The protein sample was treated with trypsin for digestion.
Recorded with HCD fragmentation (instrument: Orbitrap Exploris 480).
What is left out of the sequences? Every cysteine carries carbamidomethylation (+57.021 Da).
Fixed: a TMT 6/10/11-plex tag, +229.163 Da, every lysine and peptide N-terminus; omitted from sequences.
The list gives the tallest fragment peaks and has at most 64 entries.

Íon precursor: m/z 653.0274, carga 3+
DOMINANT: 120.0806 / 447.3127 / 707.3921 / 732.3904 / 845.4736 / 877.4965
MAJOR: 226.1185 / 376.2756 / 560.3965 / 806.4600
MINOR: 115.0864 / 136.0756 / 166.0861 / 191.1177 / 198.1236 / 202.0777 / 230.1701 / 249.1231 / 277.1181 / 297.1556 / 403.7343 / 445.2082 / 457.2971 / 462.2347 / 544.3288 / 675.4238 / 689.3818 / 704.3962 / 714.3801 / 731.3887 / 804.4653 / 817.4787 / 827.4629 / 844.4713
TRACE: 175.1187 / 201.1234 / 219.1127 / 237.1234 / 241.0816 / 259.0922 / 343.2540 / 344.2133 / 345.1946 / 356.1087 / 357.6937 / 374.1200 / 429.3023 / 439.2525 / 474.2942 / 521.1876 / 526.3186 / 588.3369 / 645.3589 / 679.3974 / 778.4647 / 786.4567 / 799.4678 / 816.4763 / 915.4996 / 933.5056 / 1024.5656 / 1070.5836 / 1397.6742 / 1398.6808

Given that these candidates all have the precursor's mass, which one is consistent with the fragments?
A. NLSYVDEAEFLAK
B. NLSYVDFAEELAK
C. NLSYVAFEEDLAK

(C)
Matched b and y ions: 9 for A, 9 for B and 14 for C.

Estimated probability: 99%
Peak assignments: imm F 120.0806, imm Y 136.0756, internal AF-CO 191.1177, internal LS 201.1234, internal AF 219.1127, whole tag 230.1701, internal EE-H2O 241.0816, internal FE-CO 249.1231, internal EE 259.0922, internal FE 277.1181, b1 344.2133, internal EED-H2O 356.1087, internal EED 374.1200, y1 376.2756, a2 429.3023, y2 447.3127, b2 457.2971, internal FEED 521.1876, b3-H2O 526.3186, b3 544.3288, y3 560.3965, y4 675.4238, a4 679.3974, b4-H2O 689.3818, b4 707.3921, a5 778.4647, y5-H2O 786.4567, y5 804.4653, b5 806.4600, b6 877.4965, y6-H2O 915.4996, y6 933.5056, b7 1024.5656, b10 1397.6742, b10 13C 1398.6808